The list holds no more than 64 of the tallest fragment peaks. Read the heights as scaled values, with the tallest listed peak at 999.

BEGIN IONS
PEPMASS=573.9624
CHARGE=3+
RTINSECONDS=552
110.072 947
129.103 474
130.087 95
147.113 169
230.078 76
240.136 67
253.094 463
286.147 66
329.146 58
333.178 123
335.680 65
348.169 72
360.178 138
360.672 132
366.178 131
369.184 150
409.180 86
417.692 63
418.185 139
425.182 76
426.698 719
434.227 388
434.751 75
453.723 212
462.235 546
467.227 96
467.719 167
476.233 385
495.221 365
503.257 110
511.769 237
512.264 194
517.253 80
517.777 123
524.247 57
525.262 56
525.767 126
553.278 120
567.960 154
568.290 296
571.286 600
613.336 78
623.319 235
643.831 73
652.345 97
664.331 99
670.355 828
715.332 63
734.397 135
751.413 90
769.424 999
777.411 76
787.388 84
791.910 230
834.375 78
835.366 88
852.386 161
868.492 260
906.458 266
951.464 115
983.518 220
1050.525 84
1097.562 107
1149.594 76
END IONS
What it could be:
#1 HDLEKNDVVVHTGEK (secure, 99%)
Chemical formula: C73H118N22O26
Theoretical neutral mass: 1718.8588 Da
Precursor error: +3.8 ppm
Intensity explained: 83%
Backbone bonds with an ion: 13 of 14
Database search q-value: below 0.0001
Source protein: Pyridine nucleotide-disulfide oxidoreductase (DVU_3212, Q726E1)
Organism: Nitratidesulfovibrio vulgaris
Precursor neutral mass: 1718.865 Da
Order not fixed by the main ion series: G13-E14
Annotated peaks: H immonium (110.072), y1-H2O (129.103), y1-NH3 (130.087), y1 (147.113), int. ND (230.078), b2 (253.094), y5++ (286.147), int. NDV (329.146), y3 (333.178), y6++ (335.680), b3-H2O (348.169), b6-H2O++ (360.178), b6-NH3++ (360.672), b3 (366.178), b6++ (369.184), b7-H2O++ (417.692), b7-NH3++ (418.185), int. HTGE (425.182), b7++ (426.698), y4 (434.227), y8++ (434.751), b8-H2O++ (467.227), b8-NH3++ (467.719), b8++ (476.233), b4 (495.221), b9-NH3++ (517.253), b9++ (525.767), y5-H2O (553.278), precursor-H2O+++ (567.960), precursor-NH3+++ (568.290), y5 (571.286), y11++ (613.336), b5 (623.319), b11++ (643.831), y6-H2O (652.345), y6 (670.355), y13++ (734.397), y7-H2O (751.413), y7 (769.424), b14++ (787.388), y14++ (791.910), b7-H2O (834.375), b7-NH3 (835.366), b7 (852.386), y8 (868.492), b8 (951.464), y9 (983.518), b9 (1050.525), y10 (1097.562), b10 (1149.594)

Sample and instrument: The study covers Nitratidesulfovibrio vulgaris str. Hildenborough and Methanococcus maripaludis S2. Conditions of this sample: material: whole cells; medium: CCMA medium, anaerobic, 37 °C; time: stationary phase. Digestion of the proteins employed trypsin. Acquired on Orbitrap Exploris 480 with HCD.